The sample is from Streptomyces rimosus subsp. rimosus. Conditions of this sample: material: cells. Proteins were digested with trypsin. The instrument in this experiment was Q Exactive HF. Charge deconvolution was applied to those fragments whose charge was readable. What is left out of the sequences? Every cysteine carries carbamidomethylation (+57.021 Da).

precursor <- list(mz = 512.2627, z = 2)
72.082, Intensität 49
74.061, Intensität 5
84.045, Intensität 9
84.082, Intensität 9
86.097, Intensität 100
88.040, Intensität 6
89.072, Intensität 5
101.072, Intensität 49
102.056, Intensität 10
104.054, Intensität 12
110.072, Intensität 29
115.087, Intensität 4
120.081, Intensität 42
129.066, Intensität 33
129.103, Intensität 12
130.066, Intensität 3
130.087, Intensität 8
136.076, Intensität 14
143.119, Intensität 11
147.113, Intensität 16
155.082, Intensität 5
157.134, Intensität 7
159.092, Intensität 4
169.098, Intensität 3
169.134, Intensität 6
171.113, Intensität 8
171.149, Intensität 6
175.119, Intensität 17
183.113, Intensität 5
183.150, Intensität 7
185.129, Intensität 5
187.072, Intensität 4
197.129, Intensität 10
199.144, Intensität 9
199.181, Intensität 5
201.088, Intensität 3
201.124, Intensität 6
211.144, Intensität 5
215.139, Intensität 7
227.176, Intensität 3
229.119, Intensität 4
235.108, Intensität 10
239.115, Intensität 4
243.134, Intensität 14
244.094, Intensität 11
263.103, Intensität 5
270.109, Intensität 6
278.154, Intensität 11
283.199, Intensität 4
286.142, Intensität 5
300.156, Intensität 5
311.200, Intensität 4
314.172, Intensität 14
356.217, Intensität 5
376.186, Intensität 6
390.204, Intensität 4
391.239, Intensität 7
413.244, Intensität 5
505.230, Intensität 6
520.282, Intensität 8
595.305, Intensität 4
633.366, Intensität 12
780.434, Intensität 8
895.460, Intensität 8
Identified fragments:
mz,ion
84.045,immonium E-18
84.082,immonium K-17
86.097,immonium L/I
88.040,immonium D
101.072,a2
102.056,immonium E
104.054,immonium M
120.081,immonium F
129.066,b2
129.103,y1-18
130.087,y1-17
147.113,y1
187.072,int AD
215.139,int LE-28
235.108,int DF-28
243.134,int LE
244.094,b3
263.103,int DF
278.154,y2
356.217,int LEL
376.186,int DFL
390.204,int FLE
391.239,y3
505.230,int DFLE
520.282,y4
633.366,y5
780.434,y6
895.460,y7
Call: GADFLELMK
Chance of being right: 99%
Molecular formula: C46H74N10O14S; Calculated mass: 1022.5107 Da; Error: +0.2 ppm; Share of listed intensity explained: 60%; Species: Streptomyces rimosus; Order not fixed by the main ion series: G1-A2